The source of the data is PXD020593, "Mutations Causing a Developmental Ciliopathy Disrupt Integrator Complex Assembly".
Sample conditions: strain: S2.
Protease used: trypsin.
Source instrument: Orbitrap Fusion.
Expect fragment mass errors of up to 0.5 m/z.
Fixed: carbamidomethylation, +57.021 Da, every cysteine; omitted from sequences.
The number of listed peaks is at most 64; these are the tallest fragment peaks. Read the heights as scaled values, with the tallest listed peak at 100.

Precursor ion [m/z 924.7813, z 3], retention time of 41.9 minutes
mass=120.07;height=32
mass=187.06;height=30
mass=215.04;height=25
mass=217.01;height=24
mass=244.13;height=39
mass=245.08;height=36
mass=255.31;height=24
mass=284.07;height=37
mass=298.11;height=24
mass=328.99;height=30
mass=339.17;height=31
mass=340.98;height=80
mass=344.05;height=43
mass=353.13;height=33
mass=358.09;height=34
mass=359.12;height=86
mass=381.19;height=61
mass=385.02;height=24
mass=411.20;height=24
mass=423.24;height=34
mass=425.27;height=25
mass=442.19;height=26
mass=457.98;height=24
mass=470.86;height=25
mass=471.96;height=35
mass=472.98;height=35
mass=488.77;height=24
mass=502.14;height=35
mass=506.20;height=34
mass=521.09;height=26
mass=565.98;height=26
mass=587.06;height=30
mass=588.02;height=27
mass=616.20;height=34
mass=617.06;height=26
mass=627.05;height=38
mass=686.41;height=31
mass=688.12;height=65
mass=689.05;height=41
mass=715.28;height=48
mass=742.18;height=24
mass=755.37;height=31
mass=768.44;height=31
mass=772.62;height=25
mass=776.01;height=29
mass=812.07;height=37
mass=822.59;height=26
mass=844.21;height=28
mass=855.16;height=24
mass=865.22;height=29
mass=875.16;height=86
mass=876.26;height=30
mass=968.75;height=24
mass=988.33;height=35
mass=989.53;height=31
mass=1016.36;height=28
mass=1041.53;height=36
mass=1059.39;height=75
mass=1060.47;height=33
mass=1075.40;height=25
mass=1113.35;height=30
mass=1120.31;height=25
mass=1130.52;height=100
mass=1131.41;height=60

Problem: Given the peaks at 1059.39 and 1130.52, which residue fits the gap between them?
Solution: For a gap of 71.13, the match is alanine (A), with residue mass 71.04.

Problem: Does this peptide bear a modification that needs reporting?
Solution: The answer is yes: cyclisation to pyroglutamate on the N-terminus.

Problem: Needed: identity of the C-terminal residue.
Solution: Arginine (R).

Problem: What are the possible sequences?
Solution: [Gln->pyro-Glu]-QSCLDTQLNSIVNSVAALCVNPETR
How sure: 99%
Next best: n/a

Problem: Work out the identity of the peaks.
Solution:
* 1130.52 = y10
* 875.16 = y7
* 359.12 = b3
* 340.98 = b3-H2O
* 1059.39 = y9
* 688.12 = b6
* 1131.41 = y10 13C
* 715.28 = y6
* 502.14 = y4
* 471.96 = b4
* 988.33 = y8
* 358.09 = y6++
* 616.20 = y5
* 1060.47 = y9 13C
* 587.06 = b5
* 1113.35 = b10-NH3 or y10-NH3
* 876.26 = y7 13C
* 865.22 = y16++
* 772.62 = b14++

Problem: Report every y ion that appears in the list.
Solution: y4, y5, y6, y7, y8, y9, y10 and y16.

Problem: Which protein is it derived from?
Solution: Ribosome maturation protein SBDS (CG8549-RA, B5RJ18, Drosophila melanogaster), residues 110 to 134; it is shared, with other genes numbering 1.

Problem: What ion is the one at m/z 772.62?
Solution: m/z 772.62: b14++, the first 14 residues (QSCLDTQLNSIVNS), charge 2+.

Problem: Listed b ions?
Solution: b3, b4, b5, b6 and b14.